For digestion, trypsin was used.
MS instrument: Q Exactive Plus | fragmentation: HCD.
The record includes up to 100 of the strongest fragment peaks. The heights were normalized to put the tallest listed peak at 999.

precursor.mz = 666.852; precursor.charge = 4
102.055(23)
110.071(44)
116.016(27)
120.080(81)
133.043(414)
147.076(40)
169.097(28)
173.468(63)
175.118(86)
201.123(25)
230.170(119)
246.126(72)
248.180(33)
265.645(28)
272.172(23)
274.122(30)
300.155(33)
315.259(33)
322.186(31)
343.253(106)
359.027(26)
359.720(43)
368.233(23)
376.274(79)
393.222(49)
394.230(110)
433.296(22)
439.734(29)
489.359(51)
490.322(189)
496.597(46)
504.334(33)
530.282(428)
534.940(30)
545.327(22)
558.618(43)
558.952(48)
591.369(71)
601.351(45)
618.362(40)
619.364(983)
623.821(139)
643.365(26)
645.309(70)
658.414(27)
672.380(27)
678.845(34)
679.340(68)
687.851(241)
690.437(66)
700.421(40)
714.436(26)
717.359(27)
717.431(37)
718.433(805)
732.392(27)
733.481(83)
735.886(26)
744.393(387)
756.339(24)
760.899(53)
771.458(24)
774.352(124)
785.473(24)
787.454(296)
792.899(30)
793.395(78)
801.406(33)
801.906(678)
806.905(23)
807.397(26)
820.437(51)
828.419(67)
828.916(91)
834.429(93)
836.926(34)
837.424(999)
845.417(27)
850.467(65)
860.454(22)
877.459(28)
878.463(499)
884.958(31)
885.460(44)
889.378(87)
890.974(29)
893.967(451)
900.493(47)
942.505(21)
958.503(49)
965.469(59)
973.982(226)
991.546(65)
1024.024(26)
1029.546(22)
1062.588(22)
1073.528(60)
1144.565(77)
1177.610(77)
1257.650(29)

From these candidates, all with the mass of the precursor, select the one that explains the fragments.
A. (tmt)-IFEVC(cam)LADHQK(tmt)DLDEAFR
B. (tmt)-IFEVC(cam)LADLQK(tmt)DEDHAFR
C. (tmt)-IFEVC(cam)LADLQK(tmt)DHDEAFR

The answer is (tmt)-IFEVC(cam)LADLQK(tmt)DEDHAFR, option B.

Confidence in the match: near certain
What each peak is: 175.118 (y1), 322.186 (y2), 393.222 (y3), 530.282 (y4), 265.645 (y4^2), 645.309 (y5), 774.352 (y6), 889.378 (y7), 623.821 (y8^2), 687.851 (y9^2), 744.393 (y10^2), 496.597 (y10^3), 801.906 (y11^2), 534.940 (y11^3), 837.424 (y12^2), 558.618 (y12^3), 893.967 (y13^2), 973.982 (y14^2), 343.253 (b1), 490.322 (b2), 619.364 (b3), 718.433 (b4), 878.463 (b5), 991.546 (b6), 1062.588 (b7), 1177.610 (b8), 756.339 (y6-18), 678.845 (y9-18^2), 679.340 (y9-17^2), 735.886 (y10-17^2), 792.899 (y11-18^2), 793.395 (y11-17^2), 828.419 (y12-18^2), 828.916 (y12-17^2), 884.958 (y13-18^2), 885.460 (y13-17^2), 965.469 (y14-17^2), 601.351 (b3-18), 700.421 (b4-18), 860.454 (b5-18), 315.259 (a1), 591.369 (a3), 690.437 (a4), 850.467 (a5), 246.126 (internal C(cam)L-28), 274.122 (internal C(cam)L), 300.155 (internal LAD), 714.436 (internal DLQK(tmt)), 717.359 (internal K(tmt)DED), 102.055 (E immonium), 110.071 (H immonium), 120.080 (F immonium), 133.043 (C(cam) immonium), 230.170 (whole tag), 558.952 (y12^3+i)